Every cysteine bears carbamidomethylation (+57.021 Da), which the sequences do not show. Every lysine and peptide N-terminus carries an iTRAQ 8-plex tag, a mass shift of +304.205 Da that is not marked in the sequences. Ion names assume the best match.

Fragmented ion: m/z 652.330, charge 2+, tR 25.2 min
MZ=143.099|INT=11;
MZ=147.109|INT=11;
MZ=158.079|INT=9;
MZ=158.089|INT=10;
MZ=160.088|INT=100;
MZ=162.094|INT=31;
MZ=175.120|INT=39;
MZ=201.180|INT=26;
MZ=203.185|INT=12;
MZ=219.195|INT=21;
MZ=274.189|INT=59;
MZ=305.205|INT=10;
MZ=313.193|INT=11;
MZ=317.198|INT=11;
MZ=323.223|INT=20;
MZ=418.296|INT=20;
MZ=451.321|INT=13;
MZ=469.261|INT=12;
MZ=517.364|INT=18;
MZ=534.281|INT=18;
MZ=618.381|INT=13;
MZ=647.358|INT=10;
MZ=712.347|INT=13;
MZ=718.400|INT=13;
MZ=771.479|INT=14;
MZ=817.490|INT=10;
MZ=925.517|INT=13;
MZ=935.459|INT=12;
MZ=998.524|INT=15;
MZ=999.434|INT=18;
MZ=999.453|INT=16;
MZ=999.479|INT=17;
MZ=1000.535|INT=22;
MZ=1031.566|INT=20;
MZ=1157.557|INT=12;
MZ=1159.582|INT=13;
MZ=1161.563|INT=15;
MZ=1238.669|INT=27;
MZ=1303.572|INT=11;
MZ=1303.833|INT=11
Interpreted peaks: 175.12 is y1; 712.35 is y5; 469.26 is y3
First choice: TADQDFFR, probability 90%
Modifications: only the fixed ones; Theoretical neutral mass: 1302.6511 Da; Intensity explained: 8%; Cleavages seen: 3 of 7; From protein: Microtubule-associated protein 1A (Map1a, Q9QYR6); Protein positions: 2679-2686; Stretches of unproven order: T1-D3, Q4-D5

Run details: The biological source of the sample is Mus musculus. The sample: material: cultured fibroblast cells; time: 24 h treatment; medium: DMEM with 10% fetal bovine serum; mixed in run: normal NIH-3T3 and Ras-transformed NIH-3T3 cells treated with vehicle (DMSO), geldanamycin, PU-H71 or pochoxime A. Digestion of the proteins employed trypsin. The data come from TripleTOF 5600.